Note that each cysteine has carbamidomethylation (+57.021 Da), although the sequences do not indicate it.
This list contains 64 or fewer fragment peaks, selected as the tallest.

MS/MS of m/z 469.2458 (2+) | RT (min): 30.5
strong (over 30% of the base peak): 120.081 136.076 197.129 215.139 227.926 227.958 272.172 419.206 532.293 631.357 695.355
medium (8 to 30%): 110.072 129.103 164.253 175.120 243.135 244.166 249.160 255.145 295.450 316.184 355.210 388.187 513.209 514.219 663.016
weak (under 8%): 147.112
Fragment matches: 136.076 imm. Y, 631.357 y5-CH4SO, 532.293 y4, 419.206 y3, 215.139 a2, 695.355 y5, 272.172 y2, 355.210 y3-CH4SO, 175.120 y1, 243.135 b2, 388.187 b3-H2O, 255.145 y2-NH3
Hits: {"ELYIM(ox)PR": "99%"}
Chemical formula: C42H68N10O12S
Calculated mass: 936.4739 Da
Share of listed intensity explained: 66%
Cleavages seen: 5 of 6
Neutral mass: 936.477 Da
Order not fixed by the main ion series: E1-L2

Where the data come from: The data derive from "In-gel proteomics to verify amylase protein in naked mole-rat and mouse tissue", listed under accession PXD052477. Species in the dataset: Mus musculus and Heterocephalus glaber. Tissue homogenized in RIPA, SDS-PAGE, gel bands (22-65 kDa) excised, reduced, alkylated, trypsin digested, StageTip cleanup; nanoLC C18 on Orbitrap Exploris 480 with FAIMS (-40/-60 V), DDA top 12. Sample details: extract: in-gel tryptic digest. Digestion protease: trypsin. MS2 spectra: HCD, acquired on Orbitrap Exploris 480.